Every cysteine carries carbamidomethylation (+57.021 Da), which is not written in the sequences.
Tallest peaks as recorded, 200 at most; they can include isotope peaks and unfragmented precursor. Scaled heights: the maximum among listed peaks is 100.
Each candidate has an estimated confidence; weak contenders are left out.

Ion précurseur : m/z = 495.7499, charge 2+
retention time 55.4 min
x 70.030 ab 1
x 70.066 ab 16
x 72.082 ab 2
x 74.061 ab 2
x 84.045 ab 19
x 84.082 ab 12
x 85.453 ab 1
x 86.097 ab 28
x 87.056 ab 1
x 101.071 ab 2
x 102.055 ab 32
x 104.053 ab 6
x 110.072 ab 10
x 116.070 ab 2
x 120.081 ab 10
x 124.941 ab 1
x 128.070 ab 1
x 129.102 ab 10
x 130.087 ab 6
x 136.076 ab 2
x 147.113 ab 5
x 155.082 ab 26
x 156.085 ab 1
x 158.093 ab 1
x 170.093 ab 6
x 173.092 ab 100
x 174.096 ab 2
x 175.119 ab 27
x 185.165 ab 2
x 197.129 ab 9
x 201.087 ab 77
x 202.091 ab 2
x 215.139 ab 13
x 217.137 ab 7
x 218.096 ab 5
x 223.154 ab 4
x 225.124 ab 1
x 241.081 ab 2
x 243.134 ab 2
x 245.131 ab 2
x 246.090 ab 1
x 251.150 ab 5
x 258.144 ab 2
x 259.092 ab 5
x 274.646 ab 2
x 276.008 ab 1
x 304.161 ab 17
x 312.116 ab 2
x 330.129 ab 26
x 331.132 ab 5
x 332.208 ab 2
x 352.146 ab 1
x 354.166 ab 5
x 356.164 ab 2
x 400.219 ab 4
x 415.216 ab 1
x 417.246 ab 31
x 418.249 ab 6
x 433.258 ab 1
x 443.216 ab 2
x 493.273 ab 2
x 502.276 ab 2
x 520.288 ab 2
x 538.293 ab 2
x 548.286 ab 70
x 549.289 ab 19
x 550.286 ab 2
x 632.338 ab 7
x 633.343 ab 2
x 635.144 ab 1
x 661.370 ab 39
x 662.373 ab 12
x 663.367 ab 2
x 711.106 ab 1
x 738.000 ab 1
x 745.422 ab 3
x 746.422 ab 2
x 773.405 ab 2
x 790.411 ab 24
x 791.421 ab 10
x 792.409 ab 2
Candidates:
1. AEEIMLER | near certain, 99%
Modified residues: none
Calculated mass: 989.4852 Da
Matched intensity: 76%
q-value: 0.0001
Neutral mass: 989.485 Da
Order taken from the database: A1-E2
What each peak is: 175.119 y1, 304.161 y2, 417.246 y3, 548.286 y4, 274.646 y4²⁺, 661.370 y5, 790.411 y6, 201.087 b2, 330.129 b3, 443.216 b4, 158.093 y1-NH3, 400.219 y3-NH3, 312.116 b3-H2O, 173.092 a2, 415.216 a4, 215.139 int. EI-CO, 217.137 int. IM-CO, 225.124 int. EI-H2O, 241.081 int. EE-H2O, 243.134 int. EI, 245.131 int. IM, 259.092 int. EE, 84.045 immonium E-H2O, 86.097 immonium L/I, 102.055 immonium E, 104.053 immonium M, 174.096 a2 iso1, 202.091 b2 iso1, 331.132 b3 iso1, 418.249 y3 iso1, 549.289 y4 iso1, 662.373 y5 iso1, 791.421 y6 iso1

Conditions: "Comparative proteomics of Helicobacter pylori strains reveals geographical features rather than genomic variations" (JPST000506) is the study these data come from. The enzyme used for digestion was trypsin.